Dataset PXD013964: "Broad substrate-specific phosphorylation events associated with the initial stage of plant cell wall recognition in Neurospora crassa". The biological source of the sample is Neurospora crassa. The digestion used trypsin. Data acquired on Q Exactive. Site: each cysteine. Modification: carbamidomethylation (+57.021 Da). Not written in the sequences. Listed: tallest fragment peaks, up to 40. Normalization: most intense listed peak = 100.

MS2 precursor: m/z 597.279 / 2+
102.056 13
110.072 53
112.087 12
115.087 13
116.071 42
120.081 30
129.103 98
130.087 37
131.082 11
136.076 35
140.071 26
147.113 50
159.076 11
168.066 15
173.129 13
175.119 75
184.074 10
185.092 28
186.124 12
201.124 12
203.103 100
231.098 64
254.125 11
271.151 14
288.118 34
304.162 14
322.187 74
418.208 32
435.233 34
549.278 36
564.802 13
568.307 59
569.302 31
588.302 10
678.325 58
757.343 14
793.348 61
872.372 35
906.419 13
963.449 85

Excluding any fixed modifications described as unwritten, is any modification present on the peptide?
No, there is none to report.

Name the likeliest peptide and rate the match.
TEGLDENPYR (very high)

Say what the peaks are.
y1 175.119 | y3 435.233 | y4 549.278 | y5 678.325 | y6 793.348 | y7 906.419 | y8 963.449 | b2 231.098 | b3 288.118 | y3-NH3 418.208 | a2 203.103 | imm(E) 102.056 | imm(R-NH3) 112.087 | imm(Y) 136.076

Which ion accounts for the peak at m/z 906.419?
m/z 906.419 is labelled y7, which refers to the last 7 residues (LDENPYR), charge 1+.

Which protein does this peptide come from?
Acireductone dioxygenase (adi1, Q7RXR1), residues 154 to 163.

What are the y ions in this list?
y1, y3, y4, y5, y6, y7 and y8.

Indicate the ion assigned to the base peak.
The ion observed at m/z 203.103 is a2. It represents the first 2 residues (TE), charge 1+, minus CO.